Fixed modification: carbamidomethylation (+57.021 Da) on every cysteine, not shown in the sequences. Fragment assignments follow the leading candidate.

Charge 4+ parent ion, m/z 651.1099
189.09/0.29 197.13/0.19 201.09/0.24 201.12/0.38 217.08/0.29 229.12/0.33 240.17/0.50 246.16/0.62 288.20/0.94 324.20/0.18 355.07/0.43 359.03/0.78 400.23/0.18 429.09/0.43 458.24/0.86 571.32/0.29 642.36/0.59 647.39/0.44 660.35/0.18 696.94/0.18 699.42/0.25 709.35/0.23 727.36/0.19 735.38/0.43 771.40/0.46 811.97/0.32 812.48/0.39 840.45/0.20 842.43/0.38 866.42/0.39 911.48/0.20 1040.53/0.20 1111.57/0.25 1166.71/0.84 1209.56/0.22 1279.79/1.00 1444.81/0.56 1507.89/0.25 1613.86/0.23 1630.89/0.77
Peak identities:
- 1166.71: y11
- 1279.79: y12
- 696.94: y13(2+)
- 1507.89: y14
- 811.97: y15(2+)
- 735.38: b7
- 866.42: b8
- 1209.56: b11
Possible peptides:
1. AAVIHNEMLDDILAQVRPLLGQGK (confidence 0.90)
Elemental formula: C114H193N33O34S
Monoisotopic mass: 2600.4108 Da
Matched intensity: 23%
Bond coverage: 7 of 23
Protein match: Glutaminase (glsB, A0A7H8UH61)
Position in protein: 2-25
Protein's organism: Enterobacter cloacae
Measured neutral mass: 2600.410 Da

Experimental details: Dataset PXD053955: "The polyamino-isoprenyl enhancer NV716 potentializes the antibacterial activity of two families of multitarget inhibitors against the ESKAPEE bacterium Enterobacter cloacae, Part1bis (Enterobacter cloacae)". The sample was sourced from Enterobacter cloacae. Recorded for this sample: strain: ATCC 23355; material: cell lysate; extract: streptavidin enrichment of click-labelled proteins. The peptides result from digestion with trypsin. Data acquired on Q Exactive Plus. Multiply charged fragments may be listed at their singly charged m/z, since the data were charge-deconvoluted.